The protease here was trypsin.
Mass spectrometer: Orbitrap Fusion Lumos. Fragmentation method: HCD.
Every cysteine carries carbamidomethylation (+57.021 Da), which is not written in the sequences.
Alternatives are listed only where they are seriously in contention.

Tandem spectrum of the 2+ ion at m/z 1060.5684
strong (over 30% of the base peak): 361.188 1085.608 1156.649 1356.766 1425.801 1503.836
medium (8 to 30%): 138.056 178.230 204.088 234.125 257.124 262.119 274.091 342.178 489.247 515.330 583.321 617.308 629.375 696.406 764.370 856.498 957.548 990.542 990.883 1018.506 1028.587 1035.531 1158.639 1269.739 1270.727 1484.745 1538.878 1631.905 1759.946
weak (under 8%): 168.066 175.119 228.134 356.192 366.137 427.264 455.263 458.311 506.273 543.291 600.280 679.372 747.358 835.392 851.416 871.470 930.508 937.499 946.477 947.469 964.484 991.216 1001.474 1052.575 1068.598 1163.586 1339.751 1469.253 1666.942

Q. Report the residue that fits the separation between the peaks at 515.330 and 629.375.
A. The gap is 114.045, which matches asparagine (N), residue mass 114.043.

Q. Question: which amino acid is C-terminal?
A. Arginine, i.e. R.

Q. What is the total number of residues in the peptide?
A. The peptide has 20 residues.

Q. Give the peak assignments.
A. {"175.119": "y1", "228.134": "internal VQ", "234.125": "a2", "257.124": "internal QQ", "262.119": "b2", "342.178": "internal NLN", "356.192": "internal VQQ", "361.188": "b3", "458.311": "y4", "489.247": "b4", "515.330": "y5", "600.280": "b5-NH3", "617.308": "b5", "629.375": "y6", "747.358": "b6-NH3", "764.370": "b6", "851.416": "b7", "856.498": "y8", "871.470": "y17-H2O++", "946.477": "b8-H2O", "947.469": "b8-NH3", "957.548": "y9", "964.484": "b8", "1018.506": "b9-NH3", "1028.587": "y10", "1035.531": "b9", "1085.608": "y11", "1156.649": "y12", "1163.586": "b11", "1269.739": "y13", "1339.751": "y14-NH3", "1356.766": "y14", "1503.836": "y15", "1631.905": "y16", "1759.946": "y17"}

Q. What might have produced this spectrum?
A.
1. NFVQQFSLAGATNLNGGLLR, very strong